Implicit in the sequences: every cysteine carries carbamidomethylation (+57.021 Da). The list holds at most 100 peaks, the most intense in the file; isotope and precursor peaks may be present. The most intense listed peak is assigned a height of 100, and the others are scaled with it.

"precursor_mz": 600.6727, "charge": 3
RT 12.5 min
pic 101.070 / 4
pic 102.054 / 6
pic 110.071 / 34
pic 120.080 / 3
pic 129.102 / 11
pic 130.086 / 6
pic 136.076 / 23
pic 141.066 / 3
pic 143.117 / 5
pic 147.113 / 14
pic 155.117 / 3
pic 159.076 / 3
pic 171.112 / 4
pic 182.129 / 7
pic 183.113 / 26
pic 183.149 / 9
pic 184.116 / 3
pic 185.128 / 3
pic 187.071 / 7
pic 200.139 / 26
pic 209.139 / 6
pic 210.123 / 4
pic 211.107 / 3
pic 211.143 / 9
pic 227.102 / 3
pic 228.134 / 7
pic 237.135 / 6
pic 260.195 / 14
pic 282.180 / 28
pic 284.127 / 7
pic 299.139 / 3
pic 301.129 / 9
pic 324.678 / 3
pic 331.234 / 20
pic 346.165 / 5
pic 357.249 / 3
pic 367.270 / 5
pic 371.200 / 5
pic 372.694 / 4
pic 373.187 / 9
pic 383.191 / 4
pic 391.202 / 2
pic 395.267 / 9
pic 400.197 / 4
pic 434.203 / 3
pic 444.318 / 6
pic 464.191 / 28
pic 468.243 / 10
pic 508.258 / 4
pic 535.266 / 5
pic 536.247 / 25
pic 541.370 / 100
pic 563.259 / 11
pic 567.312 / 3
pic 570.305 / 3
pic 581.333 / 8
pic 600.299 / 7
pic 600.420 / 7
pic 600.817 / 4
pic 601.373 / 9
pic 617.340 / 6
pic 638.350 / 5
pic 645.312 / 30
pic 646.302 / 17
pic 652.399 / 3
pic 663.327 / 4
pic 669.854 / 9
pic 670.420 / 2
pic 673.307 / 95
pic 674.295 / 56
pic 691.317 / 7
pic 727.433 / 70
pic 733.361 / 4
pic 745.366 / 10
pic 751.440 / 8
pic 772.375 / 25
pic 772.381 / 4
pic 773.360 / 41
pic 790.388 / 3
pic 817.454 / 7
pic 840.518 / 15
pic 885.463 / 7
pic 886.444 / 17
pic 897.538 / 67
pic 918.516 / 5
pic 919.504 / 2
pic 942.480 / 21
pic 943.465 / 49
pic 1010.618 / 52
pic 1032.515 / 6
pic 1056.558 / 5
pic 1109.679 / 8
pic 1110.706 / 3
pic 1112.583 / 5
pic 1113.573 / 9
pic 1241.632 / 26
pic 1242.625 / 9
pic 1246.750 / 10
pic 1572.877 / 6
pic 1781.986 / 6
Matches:
#1 QVYYHVLGLGEPLALK 99%
Mods: none
Formula: C86H134N20O22
Calculated mass: 1798.9982 Da
Precursor error: -1.0 ppm
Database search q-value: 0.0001
Order not shown by the fragments: Q1-V2, G10-E11
Ions assigned: 147.113 (y1) | 260.195 (y2) | 331.234 (y3) | 444.318 (y4) | 541.370 (y5) | 727.433 (y7) | 840.518 (y8) | 897.538 (y9) | 1010.618 (y10) | 1246.750 (y12) | 1572.877 (y14) | 228.134 (b2) | 691.317 (b5) | 346.165 (b5++) | 790.388 (b6) | 129.102 (y1-H2O) | 130.086 (y1-NH3) | 652.399 (y6-H2O) | 210.123 (b2-H2O) | 211.107 (b2-NH3) | 373.187 (b3-H2O) | 536.247 (b4-H2O) | 673.307 (b5-H2O) | 674.295 (b5-NH3) | 772.375 (b6-H2O) | 773.360 (b6-NH3) | 885.463 (b7-H2O) | 886.444 (b7-NH3) | 942.480 (b8-H2O) | 943.465 (b8-NH3) | 1056.558 (b9-NH3) | 1112.583 (b10-H2O) | 1113.573 (b10-NH3) | 1241.632 (b11-H2O) | 101.070 (a1) | 200.139 (a2) | 663.327 (a5) | 143.117 (internal LG-CO) | 159.076 (internal GE-CO) | 171.112 (internal LG) | 183.149 (internal PL-CO) | 185.128 (internal LA) | 187.071 (internal GE) | 209.139 (internal HV-CO) | 211.143 (internal PL) | 227.102 (internal EP) | 237.135 (internal HV) | 282.180 (internal PLA) | 301.129 (internal YH) | 395.267 (internal PLAL) | 400.197 (internal YHV) | 464.191 (internal YYH) | 563.259 (internal VYYH) | 102.054 (imm. E) | 110.071 (imm. H) | 136.076 (imm. Y)

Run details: The sample: material: cells. The digest was prepared with trypsin. Which instrument? Orbitrap Fusion Lumos.